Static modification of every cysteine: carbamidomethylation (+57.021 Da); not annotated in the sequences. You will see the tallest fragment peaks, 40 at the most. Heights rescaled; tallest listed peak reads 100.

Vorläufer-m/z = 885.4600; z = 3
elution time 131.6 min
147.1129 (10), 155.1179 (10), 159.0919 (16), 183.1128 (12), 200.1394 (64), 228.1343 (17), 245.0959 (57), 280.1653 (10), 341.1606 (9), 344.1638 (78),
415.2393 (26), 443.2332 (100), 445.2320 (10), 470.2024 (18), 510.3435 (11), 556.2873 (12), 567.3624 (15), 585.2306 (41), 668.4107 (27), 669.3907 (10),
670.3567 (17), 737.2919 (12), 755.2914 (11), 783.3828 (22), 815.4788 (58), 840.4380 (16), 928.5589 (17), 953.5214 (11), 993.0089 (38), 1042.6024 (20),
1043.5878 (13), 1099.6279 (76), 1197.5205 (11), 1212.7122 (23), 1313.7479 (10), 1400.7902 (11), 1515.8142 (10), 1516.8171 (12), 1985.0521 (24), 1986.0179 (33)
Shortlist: {"NLPM(ox)VVPGWEDSTLGNIFTGHIIK": "very high, 99%"}
Formula: C121H188N30O35S | Calculated mass: 2653.3574 Da | Explained intensity: 76% | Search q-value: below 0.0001 | Protein match: Deoxyhypusine synthase (B9G79_07475, A0A1Z3N7H5) | Location: 178-201 | Precursor neutral mass: 2653.358 Da | Order not fixed by the main ion series: N1-L2, P3-V6, P7-E10, H21-I23
Ion assignments:
147.1129 (10) <y1>, 155.1179 (10) <?>, 159.0919 (16) <W immonium>, 183.1128 (12) <?>, 200.1394 (64) <a2>, 228.1343 (17) <b2>, 245.0959 (57) <int. PM(ox)>, 280.1653 (10) <?>, 341.1606 (9) <int. PGW>, 344.1638 (78) <int. PM(ox)V>,
415.2393 (26) <?>, 443.2332 (100) <int. PM(ox)VV>, 445.2320 (10) <?>, 470.2024 (18) <int. PGWE>, 510.3435 (11) <y4>, 556.2873 (12) <?>, 567.3624 (15) <y5>, 585.2306 (41) <int. PGWED>, 668.4107 (27) <y6>, 669.3907 (10) <?>,
670.3567 (17) <b6>, 737.2919 (12) <?>, 755.2914 (11) <?>, 783.3828 (22) <?>, 815.4788 (58) <y7>, 840.4380 (16) <?>, 928.5589 (17) <y8>, 953.5214 (11) <?>, 993.0089 (38) <y18(2+)>, 1042.6024 (20) <y9>,
1043.5878 (13) <?>, 1099.6279 (76) <y10>, 1197.5205 (11) <?>, 1212.7122 (23) <y11>, 1313.7479 (10) <y12>, 1400.7902 (11) <y13>, 1515.8142 (10) <y14>, 1516.8171 (12) <y14 iso1>, 1985.0521 (24) <?>, 1986.0179 (33) <?>

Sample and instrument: Recorded for this sample: organism: Bdellovibrio bacteriovorus; material: cells; extract: whole cell extract; method: Q Exactive, HCD, 120 min gradient. Enzyme: trypsin. Spectra were acquired by HCD fragmentation.